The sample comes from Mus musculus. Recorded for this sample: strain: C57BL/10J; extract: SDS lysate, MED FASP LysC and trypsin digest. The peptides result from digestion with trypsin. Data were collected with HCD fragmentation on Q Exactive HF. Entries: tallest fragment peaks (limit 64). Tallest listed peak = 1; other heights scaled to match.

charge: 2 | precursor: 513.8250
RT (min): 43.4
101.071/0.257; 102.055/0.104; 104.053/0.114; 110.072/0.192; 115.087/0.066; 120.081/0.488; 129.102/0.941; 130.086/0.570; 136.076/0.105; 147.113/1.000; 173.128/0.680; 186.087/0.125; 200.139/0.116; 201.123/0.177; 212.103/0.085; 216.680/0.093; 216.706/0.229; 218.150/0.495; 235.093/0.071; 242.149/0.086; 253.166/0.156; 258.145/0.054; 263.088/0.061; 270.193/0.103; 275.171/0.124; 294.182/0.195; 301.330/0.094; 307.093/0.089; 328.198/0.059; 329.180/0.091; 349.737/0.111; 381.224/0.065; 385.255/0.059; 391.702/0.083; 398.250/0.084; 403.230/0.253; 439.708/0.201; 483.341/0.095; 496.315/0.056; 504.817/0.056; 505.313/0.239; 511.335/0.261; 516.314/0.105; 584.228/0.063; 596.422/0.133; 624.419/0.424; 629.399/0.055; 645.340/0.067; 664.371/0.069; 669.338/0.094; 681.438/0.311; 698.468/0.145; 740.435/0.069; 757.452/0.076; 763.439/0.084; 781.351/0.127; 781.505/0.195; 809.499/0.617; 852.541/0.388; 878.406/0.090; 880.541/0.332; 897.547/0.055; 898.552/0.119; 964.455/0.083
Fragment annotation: y1 = 147.113, y2 = 218.150, y4 = 403.230, y5 = 516.314, y6 = 629.399, y7 = 757.452, b2 = 270.193, b3 = 398.250, b4 = 511.335, b5 = 624.419, b6 = 681.438, b7 = 809.499, b8 = 880.541, y1-H2O = 129.102, y1-NH3 = 130.086, y2-H2O = 200.139, y2-NH3 = 201.123, y3-H2O = 328.198, y3-NH3 = 329.180, y7-NH3 = 740.435, b2-NH3 = 253.166, b3-NH3 = 381.224, a4 = 483.341, a5 = 596.422, a7 = 781.505, a8 = 852.541, prec-H2O++ = 504.817, prec-NH3++ = 505.313, int GQ = 186.087, int QI = 242.149, immonium Q = 101.071
Candidate: LRQILGQAK
Posterior probability: 0.99
Formula: C45H83N15O12
Theoretical neutral mass: 1025.6346 Da
Mass error: +0.9 ppm
Cleavages seen: 7 of 8